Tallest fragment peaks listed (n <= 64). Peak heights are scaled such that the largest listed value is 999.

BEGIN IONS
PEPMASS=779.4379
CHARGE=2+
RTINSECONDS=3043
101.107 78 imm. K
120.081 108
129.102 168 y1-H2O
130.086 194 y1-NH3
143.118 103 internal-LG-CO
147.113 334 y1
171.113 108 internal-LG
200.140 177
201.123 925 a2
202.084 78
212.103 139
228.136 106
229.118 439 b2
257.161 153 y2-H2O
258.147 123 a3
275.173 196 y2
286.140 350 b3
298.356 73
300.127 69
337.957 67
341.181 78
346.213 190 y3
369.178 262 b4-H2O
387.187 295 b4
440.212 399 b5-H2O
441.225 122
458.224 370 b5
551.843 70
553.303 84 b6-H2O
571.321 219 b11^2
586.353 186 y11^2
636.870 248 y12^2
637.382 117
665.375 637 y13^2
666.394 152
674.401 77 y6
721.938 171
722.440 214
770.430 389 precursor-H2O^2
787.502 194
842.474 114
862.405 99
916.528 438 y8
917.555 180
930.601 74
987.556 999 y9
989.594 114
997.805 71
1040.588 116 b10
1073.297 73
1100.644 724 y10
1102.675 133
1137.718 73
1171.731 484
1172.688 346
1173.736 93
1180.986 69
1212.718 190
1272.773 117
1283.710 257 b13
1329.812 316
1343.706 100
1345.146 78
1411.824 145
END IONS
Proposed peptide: N(deam)LGTALAELRTAAQK 0.90
PTMs: deamidation on N1
Theoretical neutral mass: 1556.8522 Da
Precursor error: +5.8 ppm
Intensity explained: 65%
Cleavages seen: 12 of 14
Protein match: Talin-1 (TLN1, Q9Y490)
Protein positions: 1026-1040
Taxon: Homo sapiens
Neutral mass: 1556.861 Da
Residues whose order the peaks leave open: N1-L2, E8-L9

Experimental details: The sample is from Homo sapiens. Proteins were digested with trypsin. Fragmented using HCD.